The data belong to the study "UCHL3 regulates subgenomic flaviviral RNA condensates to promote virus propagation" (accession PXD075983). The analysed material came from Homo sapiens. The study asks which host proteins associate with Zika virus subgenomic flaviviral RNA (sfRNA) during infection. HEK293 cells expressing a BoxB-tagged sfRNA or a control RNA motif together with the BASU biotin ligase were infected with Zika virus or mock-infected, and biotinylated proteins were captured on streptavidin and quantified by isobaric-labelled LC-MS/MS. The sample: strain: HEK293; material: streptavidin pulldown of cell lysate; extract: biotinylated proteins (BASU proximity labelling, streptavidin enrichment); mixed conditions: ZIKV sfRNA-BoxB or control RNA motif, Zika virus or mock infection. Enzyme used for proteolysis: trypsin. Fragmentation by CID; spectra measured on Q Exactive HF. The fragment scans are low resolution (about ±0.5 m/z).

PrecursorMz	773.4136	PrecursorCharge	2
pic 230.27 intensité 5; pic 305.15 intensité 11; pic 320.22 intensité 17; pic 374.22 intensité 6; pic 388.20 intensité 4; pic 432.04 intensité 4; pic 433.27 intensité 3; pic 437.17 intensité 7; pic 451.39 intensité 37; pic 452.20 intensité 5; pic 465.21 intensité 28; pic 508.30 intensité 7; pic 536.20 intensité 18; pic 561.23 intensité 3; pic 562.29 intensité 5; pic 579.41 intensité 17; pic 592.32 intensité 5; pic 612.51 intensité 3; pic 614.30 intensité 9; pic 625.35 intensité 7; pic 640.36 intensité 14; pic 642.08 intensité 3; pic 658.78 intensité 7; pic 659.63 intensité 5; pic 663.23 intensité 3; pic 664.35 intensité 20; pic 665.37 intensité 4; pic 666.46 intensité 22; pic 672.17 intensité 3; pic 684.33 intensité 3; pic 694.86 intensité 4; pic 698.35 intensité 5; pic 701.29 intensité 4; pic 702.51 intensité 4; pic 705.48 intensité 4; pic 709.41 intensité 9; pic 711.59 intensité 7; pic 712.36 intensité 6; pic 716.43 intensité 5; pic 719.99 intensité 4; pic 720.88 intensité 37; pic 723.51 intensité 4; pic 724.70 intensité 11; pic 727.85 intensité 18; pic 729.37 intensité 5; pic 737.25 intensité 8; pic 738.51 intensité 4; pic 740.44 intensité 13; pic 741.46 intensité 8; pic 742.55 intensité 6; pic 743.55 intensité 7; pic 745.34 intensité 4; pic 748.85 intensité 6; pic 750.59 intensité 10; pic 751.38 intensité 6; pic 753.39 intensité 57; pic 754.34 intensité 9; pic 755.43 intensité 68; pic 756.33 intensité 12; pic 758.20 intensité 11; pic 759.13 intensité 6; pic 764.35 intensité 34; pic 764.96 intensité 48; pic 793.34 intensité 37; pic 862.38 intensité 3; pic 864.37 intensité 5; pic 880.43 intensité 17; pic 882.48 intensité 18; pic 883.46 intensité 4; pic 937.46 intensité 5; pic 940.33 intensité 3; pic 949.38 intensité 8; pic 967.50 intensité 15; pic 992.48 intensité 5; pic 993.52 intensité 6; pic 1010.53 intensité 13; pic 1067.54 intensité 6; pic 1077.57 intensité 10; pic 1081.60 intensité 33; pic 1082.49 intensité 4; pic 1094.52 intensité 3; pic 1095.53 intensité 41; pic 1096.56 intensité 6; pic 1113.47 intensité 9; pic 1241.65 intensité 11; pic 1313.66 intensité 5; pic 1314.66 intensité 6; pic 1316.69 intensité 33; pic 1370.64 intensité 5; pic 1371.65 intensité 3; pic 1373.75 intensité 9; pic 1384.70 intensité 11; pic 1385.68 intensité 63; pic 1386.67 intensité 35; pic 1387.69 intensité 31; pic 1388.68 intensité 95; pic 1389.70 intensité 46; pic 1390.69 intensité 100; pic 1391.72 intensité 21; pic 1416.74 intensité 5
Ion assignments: y1 451.39; y2 579.41; y3 666.46; y4 753.39; y5 882.48; y6 1010.53; y7 1081.60; b1 465.21; b2 536.20; b3 664.35; b4 793.34; b5 880.43; b6 967.50; b7 1095.53; y2-NH3 562.29; y6-H2O 992.48; y6-NH3 993.52; b5-H2O 862.38; b6-H2O 949.38; b7-H2O 1077.57; a1 437.17; a2 508.30; a7 1067.54; parent-H2O^2+ 764.35; y1 M+1 452.20; b3 M+1 665.37; y4 M+1 754.34; y5 M+1 883.46; y7 M+1 1082.49; b7 M+1 1096.56
Assignment: (tmtpro)-C(cam)AQESSQK(tmtpro)
Match probability: 0.99
Runners-up: none
Mods: a TMTpro tag on the N-terminus, carbamidomethylation on C1 and a TMTpro tag on K8
Molecular formula: C51[13C]14H110N14[15N]4O22S
Theoretical neutral mass: 1544.8114 Da
Intensity explained: 34%
Backbone bonds with an ion: 7 of 7
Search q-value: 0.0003
Protein: Myomegalin (PDE4DIP, Q5VU43)
Protein positions: 271-278
Order not fixed by the main ion series: none